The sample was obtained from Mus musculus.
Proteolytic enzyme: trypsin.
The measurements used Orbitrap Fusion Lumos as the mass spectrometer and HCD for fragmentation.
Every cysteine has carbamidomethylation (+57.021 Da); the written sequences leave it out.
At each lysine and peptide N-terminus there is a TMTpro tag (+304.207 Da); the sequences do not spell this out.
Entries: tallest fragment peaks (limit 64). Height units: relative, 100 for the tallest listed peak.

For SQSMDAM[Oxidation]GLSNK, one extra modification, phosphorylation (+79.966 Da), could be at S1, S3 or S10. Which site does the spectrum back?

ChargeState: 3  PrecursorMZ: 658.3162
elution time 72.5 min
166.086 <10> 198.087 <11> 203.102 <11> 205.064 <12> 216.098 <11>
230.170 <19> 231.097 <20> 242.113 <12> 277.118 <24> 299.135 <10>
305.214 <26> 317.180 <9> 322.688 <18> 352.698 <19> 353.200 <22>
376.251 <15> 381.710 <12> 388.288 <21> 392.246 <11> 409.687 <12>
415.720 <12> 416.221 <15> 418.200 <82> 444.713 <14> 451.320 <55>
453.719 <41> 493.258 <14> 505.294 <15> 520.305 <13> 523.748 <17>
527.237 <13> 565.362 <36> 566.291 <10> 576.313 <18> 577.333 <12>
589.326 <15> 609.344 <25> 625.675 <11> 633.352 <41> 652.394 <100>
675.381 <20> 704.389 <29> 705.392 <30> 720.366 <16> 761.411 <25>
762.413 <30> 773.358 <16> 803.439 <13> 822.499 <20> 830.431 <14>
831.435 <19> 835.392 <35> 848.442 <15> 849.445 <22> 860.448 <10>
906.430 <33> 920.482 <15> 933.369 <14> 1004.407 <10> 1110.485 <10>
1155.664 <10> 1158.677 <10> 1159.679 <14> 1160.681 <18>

For b1 at 392.246 and b2 at 520.305, S3 gives a match and placement on S1 gives none. A modification at S3 accounts for y3 at 652.394, y5 at 822.499 and b5 at 933.369, whereas one at S10 does not. The site of modification is S3; the peptide is SQS[Phospho]MDAM[Oxidation]GLSNK.

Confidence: near certain, 99%
Peak labels:
305.214: tag ion
392.246: b1
451.320: y1
520.305: b2
565.362: y2
589.326: b3-H3PO4
652.394: y3
720.366: b4-H3PO4
822.499: y5
835.392: b5-H3PO4
906.430: b6-H3PO4
933.369: b5
1004.407: b6
1110.485: b8-H3PO4